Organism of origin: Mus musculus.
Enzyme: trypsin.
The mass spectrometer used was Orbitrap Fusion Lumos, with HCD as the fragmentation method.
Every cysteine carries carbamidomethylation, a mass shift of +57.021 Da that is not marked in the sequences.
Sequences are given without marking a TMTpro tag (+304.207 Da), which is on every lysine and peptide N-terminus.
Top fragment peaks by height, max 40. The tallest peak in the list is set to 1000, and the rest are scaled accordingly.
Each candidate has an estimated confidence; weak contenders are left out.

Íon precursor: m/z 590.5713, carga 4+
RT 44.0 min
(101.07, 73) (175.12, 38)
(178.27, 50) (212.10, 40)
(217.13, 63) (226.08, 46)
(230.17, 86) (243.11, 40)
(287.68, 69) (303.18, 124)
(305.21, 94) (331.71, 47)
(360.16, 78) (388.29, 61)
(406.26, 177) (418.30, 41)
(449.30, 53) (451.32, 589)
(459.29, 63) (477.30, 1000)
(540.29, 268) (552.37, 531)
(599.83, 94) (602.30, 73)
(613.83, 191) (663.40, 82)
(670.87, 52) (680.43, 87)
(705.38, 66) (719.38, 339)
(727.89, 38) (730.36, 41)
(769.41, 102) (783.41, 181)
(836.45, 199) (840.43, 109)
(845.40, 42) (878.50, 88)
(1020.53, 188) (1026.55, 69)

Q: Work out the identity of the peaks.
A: 101.07 (immonium Q), 212.10 (int(PN)), 243.11 (int(NQ)), 305.21 (intact tag), 331.71 (y3-H2O++), 360.16 (int(PFD)), 406.26 (b1+), 449.30 (a2+), 451.32 (y1+), 459.29 (b2-H2O+), 477.30 (b2+), 540.29 (b7++), 552.37 (y2+), 613.83 (b8++), 663.40 (y3-NH3+), 680.43 (y3+), 719.38 (b10++), 783.41 (b11++), 836.45 (b5+), 840.43 (b12++)

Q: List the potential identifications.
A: TAPFDSRFPNQNQTK (prob. 99%)

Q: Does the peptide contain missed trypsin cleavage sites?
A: Yes; the enzyme missed 1, after R7.

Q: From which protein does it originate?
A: Cytochrome c oxidase subunit 6B1 (Cox6b1, P56391), residues 14 to 28.